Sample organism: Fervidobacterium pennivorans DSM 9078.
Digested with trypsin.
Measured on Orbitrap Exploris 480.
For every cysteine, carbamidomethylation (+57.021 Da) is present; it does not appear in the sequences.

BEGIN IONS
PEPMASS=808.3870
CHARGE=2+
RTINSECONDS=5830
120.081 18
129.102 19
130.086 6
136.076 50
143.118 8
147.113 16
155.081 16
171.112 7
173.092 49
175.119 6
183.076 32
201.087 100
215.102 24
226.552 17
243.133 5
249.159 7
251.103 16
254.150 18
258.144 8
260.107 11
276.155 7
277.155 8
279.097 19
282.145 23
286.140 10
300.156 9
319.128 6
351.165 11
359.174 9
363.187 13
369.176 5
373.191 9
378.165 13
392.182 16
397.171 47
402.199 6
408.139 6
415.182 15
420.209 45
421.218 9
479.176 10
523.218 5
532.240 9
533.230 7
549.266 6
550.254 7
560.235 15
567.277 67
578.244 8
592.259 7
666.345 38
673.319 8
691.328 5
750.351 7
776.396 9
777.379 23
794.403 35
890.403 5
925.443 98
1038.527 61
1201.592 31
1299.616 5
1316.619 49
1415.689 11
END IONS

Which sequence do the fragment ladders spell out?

Precursor (2+) at m/z 808.3870: neutral mass 1614.759 Da.

Reading the y ions from the C-terminus, with water plus a proton (19.018) as the start:
y1 147.113: +128.095 = K
y2 276.155: +129.042 = E
y3 363.187: +87.032 = S
y4 420.209: +57.022 = G
y5 567.277: +147.068 = F
y6 666.345: +99.068 = V
y7 794.403: +128.058 = Q
y8 925.443: +131.040 = M
y9 1038.527: +113.084 = L/I
y10 1201.592: +163.065 = Y
y11 1316.619: +115.027 = D
y12 1415.689: +99.070 = V
From the last y ion to the whole peptide (MH+): 200.08 = a gap that fits A + E (order open)

b fragments, read from the N-terminus, starting with one proton (1.007):
b2 201.087: +200.080 = a gap that fits A + E (order open)
b3 300.156: +99.069 = V
b4 415.182: +115.026 = D
b5 578.244: +163.062 = Y
b6 691.328: +113.084 = L/I

Reading, N- to C-terminus: [gap 200.080]VDYLMQVFGSEK (unresolved stretches are given as masses). Read L as L or I.

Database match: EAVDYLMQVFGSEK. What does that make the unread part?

The gap of 200.080 is EA, calculated 200.080.
Calculated mass 1614.760 Da; observed 1614.759 Da.

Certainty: high
Fragment matches: 201.087 (b2), 925.443 (y8), 567.277 (y5), 1038.527 (y9), 136.076 (imm(Y)), 173.092 (a2), 1316.619 (y11), 397.171 (b4-H2O), 420.209 (y4), 666.345 (y6), 794.403 (y7), 183.076 (b2-H2O), 1201.592 (y10), 215.102 (internal VD), 282.145 (b3-H2O), 777.379 (y7-NH3), 129.102 (y1-H2O), 279.097 (internal DY), 120.081 (imm(F)), 392.182 (internal DYL), 147.113 (y1), 251.103 (internal DY-CO), 560.235 (b5-H2O), 415.182 (b4), 363.187 (y3), 378.165 (internal VDY), 260.107 (internal MQ), 1415.689 (y12), 286.140 (internal AVD), 373.191 (internal LMQ), 359.174 (internal MQV), 300.156 (b3), 776.396 (y7-H2O), 143.118 (internal AV-CO), 277.155 (internal YL), 258.144 (y2-H2O), 673.319 (b6-H2O), 578.244 (b5), 249.159 (internal YL-CO), 276.155 (y2), 171.112 (internal AV), 550.254 (y5-NH3), 130.086 (y1-NH3), 402.199 (y4-H2O), 549.266 (y5-H2O), 691.328 (b6)